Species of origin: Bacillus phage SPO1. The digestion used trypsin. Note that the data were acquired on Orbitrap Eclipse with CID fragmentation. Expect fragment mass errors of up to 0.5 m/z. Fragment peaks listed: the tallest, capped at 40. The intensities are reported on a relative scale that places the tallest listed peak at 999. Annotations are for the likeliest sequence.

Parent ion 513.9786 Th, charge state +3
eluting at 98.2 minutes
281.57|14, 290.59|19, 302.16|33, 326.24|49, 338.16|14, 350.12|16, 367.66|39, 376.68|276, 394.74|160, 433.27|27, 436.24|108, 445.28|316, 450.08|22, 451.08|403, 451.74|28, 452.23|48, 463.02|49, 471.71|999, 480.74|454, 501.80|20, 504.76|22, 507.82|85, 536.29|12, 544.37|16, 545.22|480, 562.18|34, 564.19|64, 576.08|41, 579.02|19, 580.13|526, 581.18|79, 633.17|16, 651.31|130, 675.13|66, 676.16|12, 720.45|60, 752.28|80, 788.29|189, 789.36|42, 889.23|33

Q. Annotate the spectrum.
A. {"471.71": "b7-H2O++", "580.13": "y2+", "545.22": "b8++", "480.74": "b7++", "451.08": "y1+", "445.28": "b6++", "376.68": "y4++", "788.29": "b5+", "394.74": "b5++", "651.31": "y3+", "436.24": "b6-H2O++", "507.82": "p-H2O+++", "752.28": "y4+", "581.18": "y2+ isotope", "675.13": "b4+", "326.24": "y3++", "789.36": "b5+ isotope", "367.66": "y4-H2O++", "889.23": "b6+", "676.16": "b4+ isotope"}

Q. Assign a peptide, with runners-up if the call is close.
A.
* (tmtpro)-AGELITAEK(tmtpro): high, 99%

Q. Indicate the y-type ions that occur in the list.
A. y1, y2, y3 and y4.

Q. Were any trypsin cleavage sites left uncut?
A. Count: 0.

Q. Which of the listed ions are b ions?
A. b4, b5, b6, b7 and b8.